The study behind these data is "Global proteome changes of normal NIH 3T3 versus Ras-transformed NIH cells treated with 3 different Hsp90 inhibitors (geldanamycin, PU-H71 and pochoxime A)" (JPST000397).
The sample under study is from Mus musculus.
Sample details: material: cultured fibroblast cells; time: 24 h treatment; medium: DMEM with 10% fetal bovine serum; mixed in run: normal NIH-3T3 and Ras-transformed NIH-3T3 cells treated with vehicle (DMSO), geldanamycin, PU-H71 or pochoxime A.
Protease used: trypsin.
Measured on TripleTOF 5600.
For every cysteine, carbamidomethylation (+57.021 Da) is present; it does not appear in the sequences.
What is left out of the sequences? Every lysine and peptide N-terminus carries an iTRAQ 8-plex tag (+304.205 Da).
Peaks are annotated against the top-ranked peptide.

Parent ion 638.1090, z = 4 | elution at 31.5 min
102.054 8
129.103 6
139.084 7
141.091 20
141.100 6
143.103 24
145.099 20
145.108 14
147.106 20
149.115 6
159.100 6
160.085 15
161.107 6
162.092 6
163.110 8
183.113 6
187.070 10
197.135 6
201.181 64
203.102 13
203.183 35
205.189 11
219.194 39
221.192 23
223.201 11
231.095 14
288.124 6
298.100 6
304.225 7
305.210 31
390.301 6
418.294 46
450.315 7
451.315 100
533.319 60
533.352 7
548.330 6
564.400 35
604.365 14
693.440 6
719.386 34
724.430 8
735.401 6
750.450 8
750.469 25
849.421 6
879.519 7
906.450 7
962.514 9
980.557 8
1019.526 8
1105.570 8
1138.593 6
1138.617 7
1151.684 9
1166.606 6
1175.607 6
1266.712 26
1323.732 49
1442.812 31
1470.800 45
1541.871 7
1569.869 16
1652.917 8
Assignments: 451.32 = y1+ +K, 564.40 = y2+ +L, 693.44 = y3+ +E, 750.47 = y4+ +G, 879.52 = y5+ +E, 980.56 = y6+ +T, 418.29 = b1+ +I, 533.32 = b2+ +D, 604.37 = b3+ +A, 719.39 = b4+ +D, 1151.68 = b5+ +K, 1266.71 = b6+ +D, 1323.73 = b7+ +G, 1470.80 = b8+ +F, 1569.87 = b9+ +V, 1652.92 = b10-H2O+, 390.30 = a1+, 1442.81 = a8+, 1541.87 = a9+, 187.07 = DA internal, 203.10 = TE-CO internal, 231.10 = TE internal, 548.33 = DK internal, 102.05 = immonium E, 305.21 = whole tag
Best hit: IDADKDGFVTEGELK
Estimated probability: 0.99
Mods: only the fixed ones | Formula: C92[13C]21H185N26[15N]3O36 | Calculated mass: 2548.4153 Da | Mass error: -3.3 ppm | Backbone bonds with an ion: 14 of 14 | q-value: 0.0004 | Taxon: Mus musculus | Neutral mass: 2548.407 Da | Order not shown by the fragments: none